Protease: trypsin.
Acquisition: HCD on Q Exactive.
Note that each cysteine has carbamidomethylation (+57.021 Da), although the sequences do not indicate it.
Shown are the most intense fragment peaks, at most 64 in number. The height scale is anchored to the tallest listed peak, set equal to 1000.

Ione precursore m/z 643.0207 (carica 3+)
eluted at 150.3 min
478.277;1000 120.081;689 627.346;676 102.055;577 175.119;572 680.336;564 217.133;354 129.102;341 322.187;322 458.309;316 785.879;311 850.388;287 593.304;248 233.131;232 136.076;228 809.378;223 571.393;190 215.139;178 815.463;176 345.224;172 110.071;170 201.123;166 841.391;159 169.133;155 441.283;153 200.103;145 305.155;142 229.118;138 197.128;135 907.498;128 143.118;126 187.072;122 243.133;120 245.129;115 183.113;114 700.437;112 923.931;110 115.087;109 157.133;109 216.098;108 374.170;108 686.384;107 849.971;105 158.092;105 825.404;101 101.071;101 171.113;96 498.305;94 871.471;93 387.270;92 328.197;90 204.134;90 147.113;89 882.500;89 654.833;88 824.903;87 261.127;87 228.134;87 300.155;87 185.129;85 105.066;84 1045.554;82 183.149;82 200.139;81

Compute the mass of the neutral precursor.
With 1.00728 as the proton mass, (m/z − 1.00728) × 3 = 1926.040 Da.

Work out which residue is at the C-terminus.
Arginine, written R.

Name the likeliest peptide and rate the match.
LDTSRLPVTEDEIAVLR (99%)

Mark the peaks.
immonium E = 102.055, y1-17 = 158.092, y1 = 175.119, a2 = 201.123, b2 = 229.118, y3 = 387.270, y4-17 = 441.283, y4 = 458.309, y5 = 571.393, b6 = 686.384, y6 = 700.437, y7 = 815.463, y15^2 = 849.971, b8 = 882.500, y9 = 1045.554
Apparently also in the isolation window: KAQLGEPFEFDRETLESDGVFR, charge 4, m/z 643.32; its peaks: b2 = 200.139, y2 = 322.187, b3 = 328.197, y4 = 478.277, b5 = 498.305, y5 = 593.304, b6 = 627.346, y6 = 680.336, y7 = 809.378, b8 = 871.471